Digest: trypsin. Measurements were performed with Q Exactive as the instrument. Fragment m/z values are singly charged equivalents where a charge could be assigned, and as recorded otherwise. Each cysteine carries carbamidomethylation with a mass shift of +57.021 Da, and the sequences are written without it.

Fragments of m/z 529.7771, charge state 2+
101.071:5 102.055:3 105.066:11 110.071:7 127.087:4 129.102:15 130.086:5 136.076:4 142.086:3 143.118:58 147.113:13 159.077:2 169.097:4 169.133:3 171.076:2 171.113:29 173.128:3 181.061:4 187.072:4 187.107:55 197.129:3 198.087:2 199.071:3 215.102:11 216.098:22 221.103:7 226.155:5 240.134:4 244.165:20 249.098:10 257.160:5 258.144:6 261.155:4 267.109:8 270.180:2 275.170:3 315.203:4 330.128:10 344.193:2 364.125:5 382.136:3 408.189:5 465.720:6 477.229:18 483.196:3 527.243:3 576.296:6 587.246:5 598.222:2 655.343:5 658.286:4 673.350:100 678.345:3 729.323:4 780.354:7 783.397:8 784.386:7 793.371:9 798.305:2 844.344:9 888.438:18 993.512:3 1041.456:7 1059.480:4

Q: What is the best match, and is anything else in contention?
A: GISQPVGGSEK
Probability correct: 0.99

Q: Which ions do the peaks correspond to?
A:
- y1, 147.113
- y5, 477.229
- y6, 576.296
- y7, 673.350
- y9, 888.438
- b2, 171.113
- b3, 258.144
- b9, 783.397
- y1-H2O, 129.102
- y1-NH3, 130.086
- y7-H2O, 655.343
- y8-NH3, 784.386
- b3-H2O, 240.134
- a2, 143.118
- int(PV-CO), 169.133
- int(PV), 197.129
- int(SQ-H2O), 198.087
- int(SQ), 216.098
- int(PVGGSE), 527.243
- imm Q, 101.071
- imm E, 102.055

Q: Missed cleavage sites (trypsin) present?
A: No, none.

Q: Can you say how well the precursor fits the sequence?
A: Expected m/z 529.7775; deviation -0.7 ppm.